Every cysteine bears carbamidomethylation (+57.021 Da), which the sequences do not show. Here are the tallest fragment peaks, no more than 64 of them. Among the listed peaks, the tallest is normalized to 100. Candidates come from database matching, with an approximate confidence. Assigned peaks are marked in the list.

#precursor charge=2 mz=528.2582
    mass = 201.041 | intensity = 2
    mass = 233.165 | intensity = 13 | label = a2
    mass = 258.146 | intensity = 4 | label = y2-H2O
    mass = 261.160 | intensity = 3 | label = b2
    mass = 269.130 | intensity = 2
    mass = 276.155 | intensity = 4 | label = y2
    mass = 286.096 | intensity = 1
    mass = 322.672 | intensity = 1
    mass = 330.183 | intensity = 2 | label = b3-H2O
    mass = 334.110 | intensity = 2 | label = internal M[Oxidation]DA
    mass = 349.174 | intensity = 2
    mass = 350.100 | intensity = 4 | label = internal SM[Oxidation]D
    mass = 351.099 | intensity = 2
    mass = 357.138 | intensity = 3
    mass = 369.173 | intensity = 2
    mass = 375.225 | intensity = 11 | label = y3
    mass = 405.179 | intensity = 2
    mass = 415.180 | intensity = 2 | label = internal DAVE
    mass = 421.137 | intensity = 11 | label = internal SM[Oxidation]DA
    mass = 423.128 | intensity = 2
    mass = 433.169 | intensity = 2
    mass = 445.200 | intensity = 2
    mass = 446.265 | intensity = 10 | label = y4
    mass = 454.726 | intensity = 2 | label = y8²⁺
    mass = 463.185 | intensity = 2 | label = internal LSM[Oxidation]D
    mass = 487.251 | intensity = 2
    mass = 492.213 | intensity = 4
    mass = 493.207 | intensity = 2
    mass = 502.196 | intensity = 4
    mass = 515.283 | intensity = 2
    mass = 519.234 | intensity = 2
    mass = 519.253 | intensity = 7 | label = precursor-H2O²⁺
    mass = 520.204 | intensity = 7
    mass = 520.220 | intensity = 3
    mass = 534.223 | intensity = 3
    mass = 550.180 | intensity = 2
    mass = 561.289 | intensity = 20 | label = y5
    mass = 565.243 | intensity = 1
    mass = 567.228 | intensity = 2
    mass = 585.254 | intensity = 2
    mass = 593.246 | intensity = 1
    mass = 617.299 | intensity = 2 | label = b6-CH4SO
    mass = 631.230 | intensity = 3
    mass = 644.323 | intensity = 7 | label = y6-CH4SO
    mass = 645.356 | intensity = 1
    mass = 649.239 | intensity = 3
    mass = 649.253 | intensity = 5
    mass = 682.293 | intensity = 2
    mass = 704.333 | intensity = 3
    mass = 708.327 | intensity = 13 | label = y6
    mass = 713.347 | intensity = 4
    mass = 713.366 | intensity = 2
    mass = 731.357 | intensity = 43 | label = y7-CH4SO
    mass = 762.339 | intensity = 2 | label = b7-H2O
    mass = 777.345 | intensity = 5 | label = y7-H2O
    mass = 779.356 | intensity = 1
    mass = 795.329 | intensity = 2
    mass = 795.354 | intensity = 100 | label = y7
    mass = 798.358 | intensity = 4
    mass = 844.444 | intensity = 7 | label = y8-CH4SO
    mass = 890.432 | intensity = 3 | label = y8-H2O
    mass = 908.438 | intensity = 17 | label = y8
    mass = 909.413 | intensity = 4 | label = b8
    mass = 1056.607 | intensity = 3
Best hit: FLSM[Oxidation]DAVEK (99%)
Calculated mass: 1054.5005 Da
Mass error: +1.3 ppm
Cleavages seen: 8 of 8
Observed mass: 1054.502 Da
Residues the ladder does not order: none

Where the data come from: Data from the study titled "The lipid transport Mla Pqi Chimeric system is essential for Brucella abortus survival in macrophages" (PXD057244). The sample originates from Brucella abortus. Recorded for this sample: material: cell lysate; extract: Strep-tag affinity pull-down of MpcA (MagStrep XT beads). Digestion enzyme: trypsin. Recorded on timsTOF Pro.